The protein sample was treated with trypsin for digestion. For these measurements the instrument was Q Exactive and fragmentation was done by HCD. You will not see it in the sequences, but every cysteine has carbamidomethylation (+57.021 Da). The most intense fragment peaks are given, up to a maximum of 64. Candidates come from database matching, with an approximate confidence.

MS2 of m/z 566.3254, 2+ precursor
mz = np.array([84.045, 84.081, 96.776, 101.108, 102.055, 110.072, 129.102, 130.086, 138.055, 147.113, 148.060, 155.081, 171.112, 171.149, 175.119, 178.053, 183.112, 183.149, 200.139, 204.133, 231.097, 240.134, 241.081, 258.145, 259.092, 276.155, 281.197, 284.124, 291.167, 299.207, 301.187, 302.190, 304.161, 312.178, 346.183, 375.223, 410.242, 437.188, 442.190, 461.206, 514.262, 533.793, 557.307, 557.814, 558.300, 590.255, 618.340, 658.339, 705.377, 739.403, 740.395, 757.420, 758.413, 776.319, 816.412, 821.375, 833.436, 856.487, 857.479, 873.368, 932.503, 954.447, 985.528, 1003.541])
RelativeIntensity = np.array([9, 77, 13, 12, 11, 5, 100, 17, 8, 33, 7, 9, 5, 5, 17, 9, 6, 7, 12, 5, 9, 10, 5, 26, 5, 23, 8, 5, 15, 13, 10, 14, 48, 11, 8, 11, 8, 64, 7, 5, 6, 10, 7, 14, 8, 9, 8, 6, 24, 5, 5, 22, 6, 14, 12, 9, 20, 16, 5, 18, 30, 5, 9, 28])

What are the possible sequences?
KAVQSGSVVEK - 0.99

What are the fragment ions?
129.102: y1-H2O+ | 84.081: K-NH3 immonium | 147.113: y1+ | 932.503: y9+ | 1003.541: y10+ | 258.145: y2-H2O+ | 705.377: y7+ | 276.155: y2+ | 757.420: b8+ | 833.436: y8+ | 130.086: y1-NH3+ | 856.487: b9+ | 299.207: b3+ | 200.139: b2+ | 101.108: a1+ | 816.412: y8-NH3+ | 102.055: E immonium | 375.223: y3+ | 985.528: b10+ | 84.045: E-H2O immonium | 281.197: b3-H2O+ | 410.242: b4-NH3+ | 618.340: y6+ | 183.112: b2-NH3+ | 740.395: b8-NH3+ | 739.403: b8-H2O+

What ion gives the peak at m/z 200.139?
The identity of the m/z 200.139 peak is b2+: the first 2 residues (KA), charge 1+.

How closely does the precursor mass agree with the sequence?
From the calculated m/z, 566.3220, an error of +5.9 ppm follows.